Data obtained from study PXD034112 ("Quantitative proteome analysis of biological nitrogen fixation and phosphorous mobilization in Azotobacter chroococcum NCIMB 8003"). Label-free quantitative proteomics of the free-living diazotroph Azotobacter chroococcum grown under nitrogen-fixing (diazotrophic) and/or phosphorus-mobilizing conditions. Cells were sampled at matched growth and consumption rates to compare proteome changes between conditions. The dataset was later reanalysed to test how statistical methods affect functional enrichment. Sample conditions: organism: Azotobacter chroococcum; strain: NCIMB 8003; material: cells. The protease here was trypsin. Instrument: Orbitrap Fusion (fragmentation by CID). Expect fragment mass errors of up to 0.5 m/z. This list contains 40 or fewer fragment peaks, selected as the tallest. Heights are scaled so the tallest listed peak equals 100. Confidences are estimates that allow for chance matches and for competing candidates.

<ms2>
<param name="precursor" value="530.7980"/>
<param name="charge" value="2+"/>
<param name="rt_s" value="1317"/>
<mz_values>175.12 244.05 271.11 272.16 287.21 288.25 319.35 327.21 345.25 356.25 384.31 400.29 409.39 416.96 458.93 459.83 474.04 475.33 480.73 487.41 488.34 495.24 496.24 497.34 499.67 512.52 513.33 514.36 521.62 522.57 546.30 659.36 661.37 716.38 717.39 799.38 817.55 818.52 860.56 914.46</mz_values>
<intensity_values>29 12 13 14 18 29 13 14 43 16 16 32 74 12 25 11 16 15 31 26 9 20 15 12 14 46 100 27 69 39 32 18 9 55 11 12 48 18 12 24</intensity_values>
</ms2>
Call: SGVTGIARGDK
Reliability: almost certain
Theoretical neutral mass: 1059.5673 Da
Mass error: +13.4 ppm
Explained intensity: 50%
Bond coverage: 9 of 10
Order taken from the database: R8-G9
Labelled peaks: 244.05 (b3), 327.21 (b4-H2O), 345.25 (b4), 400.29 (b9++ or y8-H2O++), 409.39 (y8++), 458.93 (y9++), 475.33 (y4), 487.41 (y10++), 521.62 (parent-H2O++), 546.30 (y5), 659.36 (y6), 716.38 (y7), 717.39 (y7 isotope), 799.38 (b9), 817.55 (y8), 818.52 (y8 isotope), 914.46 (b10)